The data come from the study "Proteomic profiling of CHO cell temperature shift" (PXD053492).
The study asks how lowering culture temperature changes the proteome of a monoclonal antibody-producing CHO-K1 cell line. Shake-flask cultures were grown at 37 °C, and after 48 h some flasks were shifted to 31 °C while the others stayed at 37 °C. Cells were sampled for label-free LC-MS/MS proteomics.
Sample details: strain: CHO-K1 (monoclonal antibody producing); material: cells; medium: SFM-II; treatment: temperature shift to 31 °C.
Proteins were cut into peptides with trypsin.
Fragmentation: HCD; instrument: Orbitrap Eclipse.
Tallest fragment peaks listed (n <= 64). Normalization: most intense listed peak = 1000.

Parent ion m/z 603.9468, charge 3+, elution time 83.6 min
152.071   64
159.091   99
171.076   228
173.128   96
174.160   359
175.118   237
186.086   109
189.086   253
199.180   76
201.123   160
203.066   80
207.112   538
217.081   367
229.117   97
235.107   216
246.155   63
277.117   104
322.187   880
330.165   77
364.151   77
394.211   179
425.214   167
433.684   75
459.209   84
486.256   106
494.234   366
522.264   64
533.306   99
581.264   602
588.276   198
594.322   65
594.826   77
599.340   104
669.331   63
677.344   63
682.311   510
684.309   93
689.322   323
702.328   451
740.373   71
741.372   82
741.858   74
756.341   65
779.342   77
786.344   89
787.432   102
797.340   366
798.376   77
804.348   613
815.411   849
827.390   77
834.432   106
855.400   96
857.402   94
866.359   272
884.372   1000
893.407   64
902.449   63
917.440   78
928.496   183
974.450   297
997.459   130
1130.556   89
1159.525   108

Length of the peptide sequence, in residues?
Residue count: 16.

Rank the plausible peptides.
SFESTVGQGLDTYSYR (very high)

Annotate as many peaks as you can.
175.118 = y1, 425.214 = y3, 588.276 = y4, 689.322 = y5, 804.348 = y6, 917.440 = y7, 974.450 = y8, 1159.525 = y10, 235.107 = b2, 364.151 = b3, 893.407 = b9, 786.344 = y6-H2O, 207.112 = a2
Apparently also in the isolation window: TDLEKDIISDTSGDFR (3+), giving 217.081 = b2, 322.187 = y2, 330.165 = b3, 459.209 = b4, 494.234 = y4, 581.264 = y5, 682.311 = y6, 702.328 = b6, 797.340 = y7, 815.411 = b7, 884.372 = y8, 928.496 = b8, 997.459 = y9, 1130.556 = b10